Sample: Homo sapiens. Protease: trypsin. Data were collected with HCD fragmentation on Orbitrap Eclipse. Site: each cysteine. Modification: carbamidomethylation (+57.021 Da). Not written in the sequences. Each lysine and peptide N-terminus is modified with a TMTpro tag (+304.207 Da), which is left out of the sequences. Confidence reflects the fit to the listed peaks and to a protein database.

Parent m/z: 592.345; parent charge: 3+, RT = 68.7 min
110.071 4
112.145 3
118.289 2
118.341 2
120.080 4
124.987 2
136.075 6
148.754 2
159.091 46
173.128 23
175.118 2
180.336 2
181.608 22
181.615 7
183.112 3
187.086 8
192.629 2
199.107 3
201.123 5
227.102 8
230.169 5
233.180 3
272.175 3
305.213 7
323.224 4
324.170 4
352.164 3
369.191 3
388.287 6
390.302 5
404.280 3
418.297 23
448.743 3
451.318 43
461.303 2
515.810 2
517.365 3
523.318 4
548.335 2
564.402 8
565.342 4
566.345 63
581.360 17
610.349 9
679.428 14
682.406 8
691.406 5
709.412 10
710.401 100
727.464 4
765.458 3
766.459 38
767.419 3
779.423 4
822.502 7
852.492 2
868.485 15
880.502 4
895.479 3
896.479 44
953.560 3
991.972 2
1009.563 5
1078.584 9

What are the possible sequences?
LYEWISIDK
How sure: 0.99
Alternatives: none close

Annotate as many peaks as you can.
Y immonium 136.075
W immonium 159.091
internal IS-28 173.128
internal IS-18 183.112
internal IS 201.123
whole tag 305.213
a1 390.302
b1 418.297
y1 451.318
y2-18 548.335
y2 566.345
b2 581.360
y3 679.428
a3 682.406
b3 710.401
y4 766.459
a4 868.485
b4 896.479
b5 1009.563
b6-18 1078.584

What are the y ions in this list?
y1, y2, y3 and y4.